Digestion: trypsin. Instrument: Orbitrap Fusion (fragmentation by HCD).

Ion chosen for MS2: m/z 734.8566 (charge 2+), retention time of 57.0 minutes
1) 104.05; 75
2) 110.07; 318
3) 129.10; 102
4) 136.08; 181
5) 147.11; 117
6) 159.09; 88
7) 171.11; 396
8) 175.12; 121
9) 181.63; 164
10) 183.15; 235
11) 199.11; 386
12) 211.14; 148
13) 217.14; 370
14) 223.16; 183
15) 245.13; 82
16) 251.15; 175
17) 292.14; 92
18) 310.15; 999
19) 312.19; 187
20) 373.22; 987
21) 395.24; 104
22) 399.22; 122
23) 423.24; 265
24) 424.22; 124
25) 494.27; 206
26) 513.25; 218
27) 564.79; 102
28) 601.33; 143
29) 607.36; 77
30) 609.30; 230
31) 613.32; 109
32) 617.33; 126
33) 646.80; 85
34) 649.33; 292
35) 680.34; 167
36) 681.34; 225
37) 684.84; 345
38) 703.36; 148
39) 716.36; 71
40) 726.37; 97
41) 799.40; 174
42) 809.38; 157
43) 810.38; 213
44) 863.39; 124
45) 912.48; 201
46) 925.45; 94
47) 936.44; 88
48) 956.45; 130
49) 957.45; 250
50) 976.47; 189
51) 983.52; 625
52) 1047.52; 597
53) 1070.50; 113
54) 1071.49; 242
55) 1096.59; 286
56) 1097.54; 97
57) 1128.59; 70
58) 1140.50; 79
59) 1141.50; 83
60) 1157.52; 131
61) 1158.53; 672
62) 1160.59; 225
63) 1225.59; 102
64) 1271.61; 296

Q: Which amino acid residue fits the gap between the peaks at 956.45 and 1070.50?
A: The residue matching the gap of 114.05 is asparagine (N), residue mass 114.04.

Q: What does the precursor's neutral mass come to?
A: 1467.699 Da, from (m/z − 1.00728) × 2.

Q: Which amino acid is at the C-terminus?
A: The residue is lysine (K).

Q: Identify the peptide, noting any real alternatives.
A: TPLSNFEAGQNYK
P(correct): 0.99

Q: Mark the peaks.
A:
129.10  y1-H2O
136.08  Imm-Y
147.11  y1
171.11  a2
199.11  b2
312.19  b3
399.22  b4
424.22  y3
609.30  y5
680.34  y6
809.38  y7
956.45  y8
1070.50  y9
1140.50  y10-NH3
1141.50  y10-NH3 13C
1157.52  y10

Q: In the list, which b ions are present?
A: b2, b3 and b4.